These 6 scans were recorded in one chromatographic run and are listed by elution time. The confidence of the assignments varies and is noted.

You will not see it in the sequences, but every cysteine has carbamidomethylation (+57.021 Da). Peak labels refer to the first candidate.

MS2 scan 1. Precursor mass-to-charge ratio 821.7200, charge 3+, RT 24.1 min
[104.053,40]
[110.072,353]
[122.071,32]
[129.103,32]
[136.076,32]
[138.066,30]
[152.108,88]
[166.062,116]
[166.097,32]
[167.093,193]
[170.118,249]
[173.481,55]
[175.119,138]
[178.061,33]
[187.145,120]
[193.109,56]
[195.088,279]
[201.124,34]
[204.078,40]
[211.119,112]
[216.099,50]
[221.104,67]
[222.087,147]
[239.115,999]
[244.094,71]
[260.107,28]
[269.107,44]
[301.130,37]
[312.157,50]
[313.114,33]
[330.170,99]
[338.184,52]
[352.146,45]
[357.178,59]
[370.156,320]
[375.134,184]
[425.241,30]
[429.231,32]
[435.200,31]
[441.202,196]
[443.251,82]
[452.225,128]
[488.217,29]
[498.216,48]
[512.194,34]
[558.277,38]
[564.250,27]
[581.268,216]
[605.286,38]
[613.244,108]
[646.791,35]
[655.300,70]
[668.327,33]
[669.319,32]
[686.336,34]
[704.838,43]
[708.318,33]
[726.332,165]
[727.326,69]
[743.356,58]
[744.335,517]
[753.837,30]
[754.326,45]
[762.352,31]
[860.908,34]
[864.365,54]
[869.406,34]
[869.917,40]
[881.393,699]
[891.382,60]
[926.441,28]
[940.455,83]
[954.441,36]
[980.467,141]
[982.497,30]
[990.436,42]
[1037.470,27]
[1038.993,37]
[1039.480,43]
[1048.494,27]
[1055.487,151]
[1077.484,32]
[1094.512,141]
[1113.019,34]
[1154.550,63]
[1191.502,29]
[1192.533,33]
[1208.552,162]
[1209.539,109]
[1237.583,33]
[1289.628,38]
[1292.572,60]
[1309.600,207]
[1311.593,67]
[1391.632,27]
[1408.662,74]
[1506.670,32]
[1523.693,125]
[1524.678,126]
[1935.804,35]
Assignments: 104.053 = imm M | 110.072 = imm H | 136.076 = imm Y | 175.119 = y1 | 201.124 = int(VT) | 211.119 = a2 | 216.099 = int(TN) | 221.104 = b2-H2O | 239.115 = b2 | 244.094 = int(QD) | 260.107 = int(MQ) | 269.107 = int(HM) | 301.130 = int(HY) | 330.170 = int(K(hib)D) | 338.184 = y2 | 352.146 = b3-H2O | 357.178 = int(QDL) | 370.156 = b3 | 375.134 = int(MQD) | 435.200 = y3-NH3 | 441.202 = y6++ | 443.251 = int(DLK(hib)) | 452.225 = y3 | 488.217 = int(MQDL) | 498.216 = b4 | 512.194 = int(HMQD) | 558.277 = int(DLK(hib)D) | 564.250 = y4-NH3 | 581.268 = y4 | 613.244 = b5 | 646.791 = y10-NH3++ | 655.300 = y10++ | 704.838 = y11++ | 708.318 = b6-H2O | 726.332 = b6 | 744.335 = y5 | 753.837 = y12-NH3++ | 762.352 = y12++ | 860.908 = y13-NH3++ | 864.365 = y6-NH3 | 869.406 = y13++ | 881.393 = y6 | 940.455 = b7 | 980.467 = y7 | 1037.470 = b8-H2O | 1038.993 = y16-NH3++ | 1055.487 = b8 | 1077.484 = y8-NH3 | 1094.512 = y8 | 1113.019 = y17++ | 1154.550 = b9 | 1208.552 = y9 | 1237.583 = b10-H2O | 1292.572 = y10-NH3 | 1309.600 = y10 | 1391.632 = y11-NH3 | 1408.662 = y11 | 1506.670 = y12-NH3 | 1523.693 = y12
Top candidate: THMQDLK(hib)DVTNNVHYENYR
Estimated confidence: good

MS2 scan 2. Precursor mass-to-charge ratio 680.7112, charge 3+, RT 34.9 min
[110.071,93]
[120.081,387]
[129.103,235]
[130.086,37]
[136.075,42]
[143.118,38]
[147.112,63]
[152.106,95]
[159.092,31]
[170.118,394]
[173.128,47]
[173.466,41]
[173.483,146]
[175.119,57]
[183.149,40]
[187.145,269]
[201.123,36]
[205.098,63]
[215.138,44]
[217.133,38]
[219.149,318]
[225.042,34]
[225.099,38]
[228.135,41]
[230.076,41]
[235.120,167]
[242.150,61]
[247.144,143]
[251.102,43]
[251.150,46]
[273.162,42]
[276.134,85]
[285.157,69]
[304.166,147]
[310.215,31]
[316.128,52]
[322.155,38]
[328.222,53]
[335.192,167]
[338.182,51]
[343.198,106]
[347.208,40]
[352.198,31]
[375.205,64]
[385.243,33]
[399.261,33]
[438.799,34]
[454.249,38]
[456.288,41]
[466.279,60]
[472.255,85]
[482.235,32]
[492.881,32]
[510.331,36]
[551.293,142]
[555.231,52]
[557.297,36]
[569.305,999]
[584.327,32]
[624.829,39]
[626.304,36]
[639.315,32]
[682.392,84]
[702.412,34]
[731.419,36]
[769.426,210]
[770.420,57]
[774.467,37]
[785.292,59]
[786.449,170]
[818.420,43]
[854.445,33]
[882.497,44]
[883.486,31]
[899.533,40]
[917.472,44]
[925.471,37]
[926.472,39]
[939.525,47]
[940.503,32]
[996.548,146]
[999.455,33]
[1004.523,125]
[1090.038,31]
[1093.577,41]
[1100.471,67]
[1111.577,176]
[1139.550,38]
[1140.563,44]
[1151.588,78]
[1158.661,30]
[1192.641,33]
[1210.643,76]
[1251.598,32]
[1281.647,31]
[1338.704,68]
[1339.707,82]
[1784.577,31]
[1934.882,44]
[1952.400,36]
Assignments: 110.071 = imm H | 120.081 = imm F | 129.103 = y1-H2O | 130.086 = y1-NH3 | 147.112 = y1 | 159.092 = y3-H2O++ | 173.128 = int(LS-CO) | 201.123 = int(LS) | 205.098 = int(FG) | 219.149 = a2 | 225.099 = int(HS) | 228.135 = int(GAV) | 230.076 = int(DGG) | 235.120 = int(PH) | 242.150 = int(GAL) | 247.144 = b2 | 276.134 = int(FGA) | 285.157 = y5++ | 304.166 = b3 | 328.222 = int(LK(hib)) | 335.192 = y3 | 343.198 = b6-NH3++ | 347.208 = a4 | 375.205 = b4 | 385.243 = int(LK(hib)G) | 399.261 = int(ALK(hib)) | 472.255 = y4 | 551.293 = b11++ | 569.305 = y5 | 682.392 = y6 | 702.412 = b6 | 769.426 = y7 | 882.497 = y8 | 939.525 = y9 | 996.548 = y10 | 1093.577 = y11-H2O | 1111.577 = y11 | 1192.641 = y12-H2O | 1210.643 = y12 | 1338.704 = y14 | 1339.707 = y14 isotope
Top candidate: VFGALK(hib)GAVDGGLSIPHSTK
Estimated confidence: good

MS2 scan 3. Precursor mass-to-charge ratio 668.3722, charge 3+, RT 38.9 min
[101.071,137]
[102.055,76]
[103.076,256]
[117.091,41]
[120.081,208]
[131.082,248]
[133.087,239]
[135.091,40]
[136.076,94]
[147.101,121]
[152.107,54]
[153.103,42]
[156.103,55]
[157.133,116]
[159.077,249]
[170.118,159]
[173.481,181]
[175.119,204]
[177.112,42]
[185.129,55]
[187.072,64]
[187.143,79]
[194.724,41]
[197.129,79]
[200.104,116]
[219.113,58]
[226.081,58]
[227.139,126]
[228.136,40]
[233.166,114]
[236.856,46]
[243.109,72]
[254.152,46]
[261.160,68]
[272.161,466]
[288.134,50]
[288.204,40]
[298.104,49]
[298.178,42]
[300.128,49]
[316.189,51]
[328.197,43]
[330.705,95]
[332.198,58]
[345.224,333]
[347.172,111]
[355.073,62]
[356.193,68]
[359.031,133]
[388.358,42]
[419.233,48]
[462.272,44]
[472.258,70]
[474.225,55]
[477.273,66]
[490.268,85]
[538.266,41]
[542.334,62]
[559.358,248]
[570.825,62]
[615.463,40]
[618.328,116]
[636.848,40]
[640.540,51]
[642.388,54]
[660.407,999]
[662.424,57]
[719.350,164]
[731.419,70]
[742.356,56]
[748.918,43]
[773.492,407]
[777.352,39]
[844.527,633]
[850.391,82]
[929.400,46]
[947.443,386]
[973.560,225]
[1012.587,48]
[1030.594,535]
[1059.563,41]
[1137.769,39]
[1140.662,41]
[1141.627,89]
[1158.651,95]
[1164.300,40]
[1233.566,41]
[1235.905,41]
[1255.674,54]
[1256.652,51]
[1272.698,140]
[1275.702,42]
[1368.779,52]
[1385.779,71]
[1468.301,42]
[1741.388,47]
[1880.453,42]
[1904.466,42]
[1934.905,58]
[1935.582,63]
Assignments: 101.071 = imm Q | 102.055 = imm E | 120.081 = imm F | 131.082 = a2 | 157.133 = int(AL-CO) | 159.077 = b2 | 175.119 = y1 | 185.129 = int(AL) | 187.072 = int(GE) | 200.104 = int(AQ) | 219.113 = int(FA) | 228.136 = int(LN) | 233.166 = int(LF-CO) | 243.109 = int(NQ) | 254.152 = b3-H2O | 261.160 = int(LF) | 272.161 = b3 | 288.204 = y2 | 298.178 = int(TK(hib)-H2O) | 316.189 = int(TK(hib)) | 328.197 = y3-NH3 | 330.705 = y5++ | 332.198 = int(ALF) | 345.224 = y3 | 347.172 = int(FAQ) | 356.193 = int(QLN) | 419.233 = b4 | 462.272 = a5 | 472.258 = b5-H2O | 490.268 = b5 | 542.334 = y4-NH3 | 559.358 = y4 | 570.825 = y10-H2O++ | 618.328 = b6 | 636.848 = y11++ | 642.388 = y5-H2O | 660.407 = y5 | 731.419 = b7 | 748.918 = y13-NH3++ | 773.492 = y6 | 844.527 = y7 | 973.560 = y8 | 1012.587 = y9-H2O | 1030.594 = y9 | 1141.627 = y10-NH3 | 1158.651 = y10 | 1255.674 = y11-NH3 | 1272.698 = y11 | 1385.779 = y12
Top candidate: SALFAQLNQGEAITK(hib)GLR
Estimated confidence: good

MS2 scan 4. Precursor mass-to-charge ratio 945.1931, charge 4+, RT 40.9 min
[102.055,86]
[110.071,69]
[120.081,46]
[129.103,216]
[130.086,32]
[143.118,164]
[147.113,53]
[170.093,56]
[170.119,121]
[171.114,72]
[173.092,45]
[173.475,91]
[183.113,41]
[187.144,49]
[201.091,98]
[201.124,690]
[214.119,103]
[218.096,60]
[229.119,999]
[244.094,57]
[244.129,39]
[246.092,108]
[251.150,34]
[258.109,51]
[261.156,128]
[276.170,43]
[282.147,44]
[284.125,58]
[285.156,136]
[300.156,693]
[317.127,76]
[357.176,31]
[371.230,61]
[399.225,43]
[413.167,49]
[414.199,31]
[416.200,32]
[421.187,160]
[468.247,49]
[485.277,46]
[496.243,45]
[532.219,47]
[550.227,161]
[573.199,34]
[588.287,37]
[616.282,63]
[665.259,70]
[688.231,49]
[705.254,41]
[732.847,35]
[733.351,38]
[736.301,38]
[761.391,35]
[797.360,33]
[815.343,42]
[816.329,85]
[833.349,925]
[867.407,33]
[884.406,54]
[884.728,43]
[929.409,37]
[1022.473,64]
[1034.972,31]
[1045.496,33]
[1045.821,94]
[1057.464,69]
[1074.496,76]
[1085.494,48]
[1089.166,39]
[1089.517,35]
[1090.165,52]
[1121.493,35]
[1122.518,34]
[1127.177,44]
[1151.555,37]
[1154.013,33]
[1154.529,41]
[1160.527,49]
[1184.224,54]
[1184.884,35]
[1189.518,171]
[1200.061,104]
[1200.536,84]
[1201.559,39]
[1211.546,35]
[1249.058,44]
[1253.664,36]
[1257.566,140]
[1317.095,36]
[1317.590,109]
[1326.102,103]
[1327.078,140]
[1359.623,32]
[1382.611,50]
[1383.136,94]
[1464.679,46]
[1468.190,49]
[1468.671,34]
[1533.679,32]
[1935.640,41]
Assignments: 102.055 = imm E | 110.071 = imm H | 120.081 = imm F | 129.103 = y1-H2O | 130.086 = y1-NH3 | 143.118 = int(AV-CO) | 147.113 = y1 | 171.114 = int(AV) | 201.124 = a2 | 214.119 = int(VN) | 218.096 = int(NM-CO) | 229.119 = b2 | 244.094 = int(DQ) | 244.129 = y2-NH3 | 246.092 = int(NM) | 251.150 = int(IH) | 258.109 = int(AEG) | 261.156 = y2 | 276.170 = int(FK) | 282.147 = b3-H2O | 284.125 = int(PAD) | 285.156 = int(AVN) | 300.156 = b3 | 317.127 = int(NMA) | 357.176 = int(DQL) | 371.230 = a4 | 399.225 = b4 | 413.167 = int(PADE) | 414.199 = int(EAVN) | 416.200 = int(AVNM) | 421.187 = y3 | 485.277 = int(KDQL) | 496.243 = b5-NH3 | 532.219 = y4-H2O | 550.227 = y4 | 573.199 = int(PADEC) | 665.259 = y5 | 732.847 = y12++ | 733.351 = y12++ isotope | 736.301 = y6 | 797.360 = y13++ | 815.343 = y7-H2O | 816.329 = y7-NH3 | 833.349 = y7 | 884.406 = y21+++ | 929.409 = y8-NH3 | 1045.496 = y26+++ | 1057.464 = y9-NH3 | 1074.496 = y9 | 1089.166 = y27+++ | 1127.177 = y28+++ | 1189.518 = y10 | 1200.061 = y19++ | 1249.058 = y20-NH3++ | 1257.566 = y20++ | 1317.095 = y21-H2O++ | 1317.590 = y21-H2O++ isotope | 1326.102 = y21++ | 1382.611 = y22++ | 1464.679 = y12
Top candidate: VEAVNMAEGIIHDTETK(hib)MEEFKDQLPADECNK
Estimated confidence: tentative

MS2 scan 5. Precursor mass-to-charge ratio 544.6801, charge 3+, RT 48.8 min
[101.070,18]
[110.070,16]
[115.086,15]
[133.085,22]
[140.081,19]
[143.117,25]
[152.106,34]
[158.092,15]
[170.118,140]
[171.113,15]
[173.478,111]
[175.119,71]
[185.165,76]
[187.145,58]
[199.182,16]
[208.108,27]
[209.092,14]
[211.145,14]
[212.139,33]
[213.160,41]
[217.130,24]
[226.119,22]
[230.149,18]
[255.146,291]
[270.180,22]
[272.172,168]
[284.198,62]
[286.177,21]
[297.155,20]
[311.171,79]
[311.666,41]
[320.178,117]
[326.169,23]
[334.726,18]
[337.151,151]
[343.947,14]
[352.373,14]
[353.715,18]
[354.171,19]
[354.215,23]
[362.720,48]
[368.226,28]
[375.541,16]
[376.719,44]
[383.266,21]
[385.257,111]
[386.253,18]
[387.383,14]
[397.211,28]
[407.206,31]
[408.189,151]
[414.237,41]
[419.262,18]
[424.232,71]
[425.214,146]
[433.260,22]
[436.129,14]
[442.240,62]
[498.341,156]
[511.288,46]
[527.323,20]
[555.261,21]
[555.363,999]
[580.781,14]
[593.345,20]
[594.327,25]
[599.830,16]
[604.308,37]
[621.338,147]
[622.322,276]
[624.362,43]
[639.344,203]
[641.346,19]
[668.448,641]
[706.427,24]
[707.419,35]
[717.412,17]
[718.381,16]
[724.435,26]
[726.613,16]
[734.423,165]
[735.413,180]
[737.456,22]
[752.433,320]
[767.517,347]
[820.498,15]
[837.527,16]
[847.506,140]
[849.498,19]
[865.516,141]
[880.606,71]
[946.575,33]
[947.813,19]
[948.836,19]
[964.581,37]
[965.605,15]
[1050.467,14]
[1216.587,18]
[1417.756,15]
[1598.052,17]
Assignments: 101.070 = a1 | 143.117 = int(LG-CO) | 158.092 = y1-NH3 | 171.113 = int(LG) | 175.119 = y1 | 185.165 = int(IV-CO) | 208.108 = b2-H2O | 209.092 = b2-NH3 | 211.145 = int(LP) | 213.160 = int(IV) | 226.119 = b2 | 255.146 = y2-NH3 | 270.180 = int(VLG) | 272.172 = y2 | 284.198 = int(LGL) | 286.177 = int(AK(hib)) | 297.155 = int(PQA) | 311.171 = b5-H2O++ | 311.666 = b5-NH3++ | 320.178 = b5++ | 334.726 = y6++ | 337.151 = b3-NH3 | 368.226 = y3-NH3 | 376.719 = b6++ | 383.266 = int(IVLG) | 385.257 = y3 | 407.206 = b4-H2O | 408.189 = b4-NH3 | 414.237 = int(QAK(hib)) | 425.214 = b4 | 433.260 = b7++ | 498.341 = y4 | 511.288 = int(PQAK(hib)) | 527.323 = int(QAK(hib)I) | 555.363 = y5 | 621.338 = b5-H2O | 622.322 = b5-NH3 | 639.344 = b5 | 668.448 = y6 | 724.435 = a6 | 734.423 = b6-H2O | 735.413 = b6-NH3 | 737.456 = int(PQAK(hib)II) | 752.433 = b6 | 767.517 = y7 | 837.527 = a7 | 847.506 = b7-H2O | 865.516 = b7 | 880.606 = y8 | 946.575 = b8-H2O | 964.581 = b8
Top candidate: QPQAK(hib)IIVLGLLPR
Estimated confidence: good

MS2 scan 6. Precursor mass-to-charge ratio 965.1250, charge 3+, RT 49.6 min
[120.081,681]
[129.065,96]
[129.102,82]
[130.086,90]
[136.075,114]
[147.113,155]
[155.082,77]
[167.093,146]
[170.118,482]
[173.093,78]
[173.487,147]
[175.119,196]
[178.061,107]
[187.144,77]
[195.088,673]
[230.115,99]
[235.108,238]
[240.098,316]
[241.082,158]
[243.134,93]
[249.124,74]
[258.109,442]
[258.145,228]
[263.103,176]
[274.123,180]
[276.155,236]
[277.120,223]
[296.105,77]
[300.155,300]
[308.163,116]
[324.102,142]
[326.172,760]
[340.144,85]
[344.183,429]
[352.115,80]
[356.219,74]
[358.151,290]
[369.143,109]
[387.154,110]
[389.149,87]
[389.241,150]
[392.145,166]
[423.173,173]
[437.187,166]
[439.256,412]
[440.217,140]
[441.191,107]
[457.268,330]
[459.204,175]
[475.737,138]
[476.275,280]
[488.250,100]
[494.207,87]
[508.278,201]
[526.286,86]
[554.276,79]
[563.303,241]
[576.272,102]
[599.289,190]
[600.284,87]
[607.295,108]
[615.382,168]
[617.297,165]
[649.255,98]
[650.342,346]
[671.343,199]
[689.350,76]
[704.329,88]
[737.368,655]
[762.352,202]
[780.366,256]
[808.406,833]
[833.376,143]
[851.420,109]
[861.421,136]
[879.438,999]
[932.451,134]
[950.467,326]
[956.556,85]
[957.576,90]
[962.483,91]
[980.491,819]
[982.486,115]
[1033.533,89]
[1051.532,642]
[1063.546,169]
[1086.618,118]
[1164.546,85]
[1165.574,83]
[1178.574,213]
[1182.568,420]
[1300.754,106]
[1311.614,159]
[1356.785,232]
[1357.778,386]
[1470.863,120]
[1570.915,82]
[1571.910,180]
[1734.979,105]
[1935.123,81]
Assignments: 120.081 = imm F | 129.102 = y1-H2O | 130.086 = y1-NH3 | 136.075 = imm Y | 147.113 = y1 | 155.082 = int(AT-H2O) | 173.093 = int(AT) | 230.115 = int(AAS) | 235.108 = int(DF-CO) | 240.098 = int(EQ-H2O) | 243.134 = int(LE) | 249.124 = int(FE-CO) | 258.109 = int(EQ) | 258.145 = y2-H2O | 263.103 = int(DF) | 274.123 = int(LC) | 276.155 = y2 | 277.120 = int(FE) | 296.105 = int(CY-CO) | 300.155 = int(ALD) | 324.102 = int(CY) | 326.172 = b2-H2O | 344.183 = b2 | 369.143 = int(EQE-H2O) | 387.154 = int(EQE) | 389.149 = int(QEM) | 389.241 = y3 | 392.145 = int(DFE) | 423.173 = int(CYV) | 437.187 = int(LCY) | 439.256 = b3-H2O | 440.217 = b6++ | 457.268 = b3 | 475.737 = b7++ | 476.275 = y4 | 494.207 = int(CYVA) | 563.303 = y5 | 599.289 = b4-H2O | 617.297 = b4 | 650.342 = y6 | 737.368 = y7 | 762.352 = b5-H2O | 780.366 = b5 | 808.406 = y8 | 861.421 = b6-H2O | 879.438 = b6 | 932.451 = b7-H2O | 950.467 = b7 | 962.483 = y10-H2O | 980.491 = y10 | 1033.533 = y11-H2O | 1051.532 = y11 | 1063.546 = b8 | 1164.546 = y12-H2O | 1178.574 = b9 | 1182.568 = y12 | 1311.614 = y13
Top candidate: EK(hib)LCYVALDFEQEMATAASSSSLEK
Estimated confidence: good

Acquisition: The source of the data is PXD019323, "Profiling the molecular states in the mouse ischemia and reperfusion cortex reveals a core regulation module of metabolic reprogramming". In terms of species, the sample is from Mus musculus. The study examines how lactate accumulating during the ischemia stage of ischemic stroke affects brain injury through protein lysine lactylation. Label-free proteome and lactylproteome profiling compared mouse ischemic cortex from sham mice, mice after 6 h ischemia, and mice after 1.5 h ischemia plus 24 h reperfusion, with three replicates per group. The digesting enzyme was trypsin. MS2 spectra: HCD, acquired on Q Exactive Plus.